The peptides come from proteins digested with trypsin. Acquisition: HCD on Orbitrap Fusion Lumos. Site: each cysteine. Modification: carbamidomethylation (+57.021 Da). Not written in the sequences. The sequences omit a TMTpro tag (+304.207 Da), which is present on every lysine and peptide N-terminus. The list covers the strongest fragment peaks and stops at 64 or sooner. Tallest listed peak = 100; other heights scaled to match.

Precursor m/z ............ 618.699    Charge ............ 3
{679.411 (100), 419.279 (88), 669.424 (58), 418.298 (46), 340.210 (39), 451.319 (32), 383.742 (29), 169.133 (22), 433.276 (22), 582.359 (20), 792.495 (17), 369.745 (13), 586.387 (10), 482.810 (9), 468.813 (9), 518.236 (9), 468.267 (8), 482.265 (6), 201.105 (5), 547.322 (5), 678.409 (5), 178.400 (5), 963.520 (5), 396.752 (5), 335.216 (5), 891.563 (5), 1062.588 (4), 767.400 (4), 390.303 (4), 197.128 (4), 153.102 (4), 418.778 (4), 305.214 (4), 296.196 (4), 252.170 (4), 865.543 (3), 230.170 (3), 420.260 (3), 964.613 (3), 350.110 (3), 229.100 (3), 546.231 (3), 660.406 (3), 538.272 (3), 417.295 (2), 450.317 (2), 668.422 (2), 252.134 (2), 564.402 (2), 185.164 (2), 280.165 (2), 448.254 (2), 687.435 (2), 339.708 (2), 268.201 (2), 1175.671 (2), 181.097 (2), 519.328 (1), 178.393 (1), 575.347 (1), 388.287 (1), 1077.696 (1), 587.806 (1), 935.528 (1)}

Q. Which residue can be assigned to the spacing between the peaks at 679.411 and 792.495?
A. Subtraction gives 113.084, which matches the residue mass of leucine or isoleucine (L/I) (113.084).

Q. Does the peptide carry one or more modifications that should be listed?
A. Yes, as follows: phosphorylation on T4.

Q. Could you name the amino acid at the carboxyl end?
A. K, lysine.

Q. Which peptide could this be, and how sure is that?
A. IPAT[Phospho]PVVIPMK
P(correct): 99%

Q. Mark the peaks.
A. PV-CO internal = 169.133; PV internal = 197.128; PM-CO internal = 201.105; PM internal = 229.100; PVV internal = 296.196; whole tag = 305.214; y3²⁺ = 340.210; PAT[Phospho] internal = 350.110; a1 = 390.303; y4²⁺ = 396.752; b1 = 418.298; y1 = 451.319; PAT[Phospho]PV internal = 546.231; y2 = 582.359; b3 = 586.387; b4-H3PO4 = 669.424; y3 = 679.411; b4 = 767.400; y4 = 792.495; b6-H3PO4 = 865.543; y5 = 891.563; a6 = 935.528; b6 = 963.520; b7-H3PO4 = 964.613; b7 = 1062.588; b8-H3PO4 = 1077.696; b8 = 1175.671

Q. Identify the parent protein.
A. Mediator of DNA damage checkpoint protein 1 (MDC1, Q14676), residues 338 to 348.

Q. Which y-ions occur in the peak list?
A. y1, y2, y3, y4 and y5.

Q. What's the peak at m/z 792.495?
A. Peak at m/z 792.495, assigned y4: the last 4 residues (IPMK), charge 1+.